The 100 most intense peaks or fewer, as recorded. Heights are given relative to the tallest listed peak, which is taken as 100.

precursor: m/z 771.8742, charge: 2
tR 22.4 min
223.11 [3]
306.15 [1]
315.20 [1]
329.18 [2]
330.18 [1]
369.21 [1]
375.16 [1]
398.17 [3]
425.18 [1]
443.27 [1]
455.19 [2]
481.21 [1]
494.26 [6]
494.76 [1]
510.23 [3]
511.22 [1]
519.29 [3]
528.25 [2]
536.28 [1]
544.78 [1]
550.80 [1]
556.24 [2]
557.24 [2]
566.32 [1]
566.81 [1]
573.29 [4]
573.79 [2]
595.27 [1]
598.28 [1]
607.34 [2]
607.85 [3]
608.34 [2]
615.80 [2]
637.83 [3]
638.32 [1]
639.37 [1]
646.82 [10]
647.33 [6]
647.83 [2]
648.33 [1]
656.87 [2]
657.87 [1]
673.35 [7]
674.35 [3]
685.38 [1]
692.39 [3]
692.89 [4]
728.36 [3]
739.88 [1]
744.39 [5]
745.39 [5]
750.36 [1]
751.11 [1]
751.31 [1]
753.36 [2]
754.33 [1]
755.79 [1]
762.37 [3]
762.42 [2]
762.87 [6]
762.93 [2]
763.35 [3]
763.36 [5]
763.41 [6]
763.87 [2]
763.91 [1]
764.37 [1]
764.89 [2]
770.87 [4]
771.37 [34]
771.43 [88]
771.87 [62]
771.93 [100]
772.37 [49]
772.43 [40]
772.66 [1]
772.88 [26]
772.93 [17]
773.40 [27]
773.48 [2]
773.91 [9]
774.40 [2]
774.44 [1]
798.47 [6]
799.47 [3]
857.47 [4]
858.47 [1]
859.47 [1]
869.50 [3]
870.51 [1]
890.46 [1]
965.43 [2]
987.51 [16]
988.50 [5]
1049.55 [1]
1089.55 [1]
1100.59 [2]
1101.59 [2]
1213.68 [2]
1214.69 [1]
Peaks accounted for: y4 = 519.29, y7 = 890.46, y8 = 987.51, y8++ = 494.26, y9++ = 544.78, y10++ = 573.29, y11++ = 646.82, y12++ = 728.36, b3 = 398.17, b4 = 455.19, b5 = 556.24, y11-H2O++ = 637.83, a2 = 223.11, prec-H2O++ = 762.87, prec-NH3++ = 763.36, prec++ = 771.87, int. GTPI = 369.21, y8++ isotope = 494.76, y10++ isotope = 573.79, y11++ isotope = 647.33, y11++ 2nd isotope = 647.83, y11++ 3rd isotope = 648.33, prec-NH3++ isotope = 763.87, prec-NH3++ 2nd isotope = 764.37, prec++ isotope = 772.37, prec++ 2nd isotope = 772.88, y8 isotope = 988.50
Possible sequences:
* SYFGTPIEESREK - 99%
Molecular formula: C68H103N17O24
Intensity explained: 34%
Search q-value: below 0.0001
Likely interfering peptide: SAAVIDKIAPNESVK (2+), giving b4 = 329.18, y6 = 673.35, b7 = 685.38, y7 = 744.39, b8 = 798.47, y8 = 857.47, b9 = 869.50, y10 = 1100.59, y11 = 1213.68

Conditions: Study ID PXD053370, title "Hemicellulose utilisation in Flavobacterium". Sample species: Flavobacterium sp. F52. Digestion protease: trypsin. For these measurements the instrument was Orbitrap Fusion.